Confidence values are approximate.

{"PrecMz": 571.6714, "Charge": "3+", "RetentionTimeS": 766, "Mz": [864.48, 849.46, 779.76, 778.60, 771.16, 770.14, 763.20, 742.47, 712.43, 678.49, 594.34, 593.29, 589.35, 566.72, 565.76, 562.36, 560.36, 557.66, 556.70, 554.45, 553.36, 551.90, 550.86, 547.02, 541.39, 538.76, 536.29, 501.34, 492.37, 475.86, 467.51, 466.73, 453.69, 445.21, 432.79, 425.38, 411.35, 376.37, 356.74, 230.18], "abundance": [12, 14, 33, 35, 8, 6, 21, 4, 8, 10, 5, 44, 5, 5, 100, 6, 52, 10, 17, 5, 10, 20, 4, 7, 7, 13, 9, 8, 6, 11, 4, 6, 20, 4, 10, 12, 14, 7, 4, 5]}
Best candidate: (+229.16)-RVVQHTK(+42.01)GC(+57.02)K(+229.16) [high, 99%]
Formula: C68[13C]8H131N21[15N]2O19S
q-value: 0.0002
Observed mass: 1711.992 Da
Order not shown by the fragments: R1-Q4
Fragment ions: y1 (376.37); y2 (536.29); y3 (593.29); y5 (864.48); y5++ (432.79); y6++ (501.34); b4 (712.43); b4++ (356.74); b5 (849.46); b5++ (425.38); b6++ (475.86); b8++ (589.35); y6-H2O++ (492.37); b6-H2O++ (466.73); b7-H2O++ (551.90); y3 13C (594.34)

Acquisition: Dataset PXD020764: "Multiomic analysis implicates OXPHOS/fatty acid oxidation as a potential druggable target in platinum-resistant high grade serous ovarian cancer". Origin (species): Homo sapiens. Paired high grade serous ovarian cancer cell lines taken from three patients before and after acquiring platinum resistance were treated with carboplatin (8 and 24 hours) or vehicle, in biological triplicate, and profiled by multiomics to find pathways linked to resistance. These runs are the acetylome of the cell lines, multiplexed as six TMT-10plex groups, each with a pooled bridge channel. enzyme=trypsin. Acquisition: CID on Orbitrap Fusion. MS2 resolution: low (0.5 m/z tolerance).